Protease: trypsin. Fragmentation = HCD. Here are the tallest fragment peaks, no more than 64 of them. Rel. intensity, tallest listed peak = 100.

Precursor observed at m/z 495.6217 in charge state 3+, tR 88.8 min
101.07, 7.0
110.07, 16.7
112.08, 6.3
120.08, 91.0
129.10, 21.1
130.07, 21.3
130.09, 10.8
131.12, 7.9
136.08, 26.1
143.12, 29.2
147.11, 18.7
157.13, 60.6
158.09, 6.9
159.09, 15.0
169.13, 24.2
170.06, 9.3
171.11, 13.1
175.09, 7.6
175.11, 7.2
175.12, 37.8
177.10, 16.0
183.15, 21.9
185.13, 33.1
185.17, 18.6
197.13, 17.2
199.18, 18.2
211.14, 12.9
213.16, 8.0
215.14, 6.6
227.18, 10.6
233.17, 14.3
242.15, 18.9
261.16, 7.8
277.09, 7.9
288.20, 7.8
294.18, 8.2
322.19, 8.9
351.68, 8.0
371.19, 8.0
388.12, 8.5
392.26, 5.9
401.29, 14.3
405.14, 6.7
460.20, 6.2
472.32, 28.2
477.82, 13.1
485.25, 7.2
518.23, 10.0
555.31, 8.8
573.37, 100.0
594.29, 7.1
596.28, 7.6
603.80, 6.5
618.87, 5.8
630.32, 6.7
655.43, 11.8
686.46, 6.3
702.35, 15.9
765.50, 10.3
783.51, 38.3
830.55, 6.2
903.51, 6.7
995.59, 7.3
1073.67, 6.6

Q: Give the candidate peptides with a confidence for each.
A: ALLQEM(ox)PLTALLR (high, 99%)

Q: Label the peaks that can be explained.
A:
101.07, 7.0 [immonium Q]
110.07, 16.7 [?]
112.08, 6.3 [?]
120.08, 91.0 [?]
129.10, 21.1 [?]
130.07, 21.3 [?]
130.09, 10.8 [?]
131.12, 7.9 [?]
136.08, 26.1 [?]
143.12, 29.2 [?]
147.11, 18.7 [?]
157.13, 60.6 [a(2)]
158.09, 6.9 [y(1)-17]
159.09, 15.0 [?]
169.13, 24.2 [?]
170.06, 9.3 [?]
171.11, 13.1 [?]
175.09, 7.6 [?]
175.11, 7.2 [?]
175.12, 37.8 [y(1)]
177.10, 16.0 [?]
183.15, 21.9 [?]
185.13, 33.1 [b(2)]
185.17, 18.6 [?]
197.13, 17.2 [?]
199.18, 18.2 [?]
211.14, 12.9 [?]
213.16, 8.0 [?]
215.14, 6.6 [?]
227.18, 10.6 [?]
233.17, 14.3 [?]
242.15, 18.9 [?]
261.16, 7.8 [?]
277.09, 7.9 [?]
288.20, 7.8 [y(2)]
294.18, 8.2 [?]
322.19, 8.9 [?]
351.68, 8.0 [?]
371.19, 8.0 [LQE internal]
388.12, 8.5 [?]
392.26, 5.9 [y(7)(2+)]
401.29, 14.3 [y(3)]
405.14, 6.7 [QEM(ox) internal]
460.20, 6.2 [?]
472.32, 28.2 [y(4)]
477.82, 13.1 [?]
485.25, 7.2 [?]
518.23, 10.0 [LQEM(ox) internal]
555.31, 8.8 [b(5)]
573.37, 100.0 [y(5)]
594.29, 7.1 [?]
596.28, 7.6 [?]
603.80, 6.5 [?]
618.87, 5.8 [?]
630.32, 6.7 [?]
655.43, 11.8 [?]
686.46, 6.3 [y(6)]
702.35, 15.9 [b(6)]
765.50, 10.3 [y(7)-18]
783.51, 38.3 [y(7)]
830.55, 6.2 [?]
903.51, 6.7 [?]
995.59, 7.3 [y(9)-64]
1073.67, 6.6 [?]

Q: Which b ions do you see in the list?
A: b2, b5 and b6.

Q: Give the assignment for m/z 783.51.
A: The signal at m/z 783.51 is annotated y(7): the last 7 residues (PLTALLR), charge 1+.

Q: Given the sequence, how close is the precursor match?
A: The m/z should be 495.6217 in theory, so the error is 0.0 ppm.